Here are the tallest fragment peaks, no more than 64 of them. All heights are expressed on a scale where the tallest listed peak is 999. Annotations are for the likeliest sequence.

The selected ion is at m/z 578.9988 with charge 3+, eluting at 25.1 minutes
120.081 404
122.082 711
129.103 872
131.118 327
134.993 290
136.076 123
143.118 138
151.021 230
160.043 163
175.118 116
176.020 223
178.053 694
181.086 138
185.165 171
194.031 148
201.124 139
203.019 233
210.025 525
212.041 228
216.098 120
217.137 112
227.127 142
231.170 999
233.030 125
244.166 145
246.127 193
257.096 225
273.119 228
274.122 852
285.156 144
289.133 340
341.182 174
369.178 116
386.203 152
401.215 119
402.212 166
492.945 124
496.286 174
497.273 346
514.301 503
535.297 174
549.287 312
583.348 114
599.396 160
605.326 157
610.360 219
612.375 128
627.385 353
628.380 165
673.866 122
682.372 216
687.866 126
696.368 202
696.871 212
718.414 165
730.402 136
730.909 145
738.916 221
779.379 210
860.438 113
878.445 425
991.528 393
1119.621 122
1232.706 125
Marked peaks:
imm F	120.08
y2	231.17
a2	246.13
int(TNG)	273.12
b2	274.12
int(NGL)	285.16
int(TNGL)	386.20
int(KTNG)	401.22
b3	402.21
b4	549.29
b12-17^2	687.87
b12^2	696.37
b12^2 13C	696.87
b6	779.38
b7-18	860.44
b7	878.45
b8	991.53
b9	1119.62
Ranking: {"IC[Carbamidomethyl]KFTEVLKTNGLLV": "very strong, 99%"}
Modifications: carbamidomethylation on C2 | Chemical formula: C79H135N19O22S | Calculated mass: 1733.9750 Da | Error: -0.2 ppm | Backbone bonds with an ion: 9 of 14 | Neutral mass: 1733.975 Da | Order not fixed by the main ion series: I1-C2, T5-E6, T10-G12, L14-V15

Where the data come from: The analysed material came from Mus musculus. The study asks which proteins interact with the endonuclease DICER in male germ cells, as part of work on DICER's role in processing pericentric major satellite repeat transcripts during spermatogenesis. DICER was immunoprecipitated from juvenile mouse testis lysate in two replicates and compared with a rabbit IgG control immunoprecipitation. The sample: material: testis lysate; time: 17-18 days postpartum; treatment: anti-DICER immunoprecipitation; extract: immunoprecipitate, on-bead trypsin digest. For digestion, trypsin was used. Acquisition details: instrument Q Exactive HF-X, fragmentation HCD.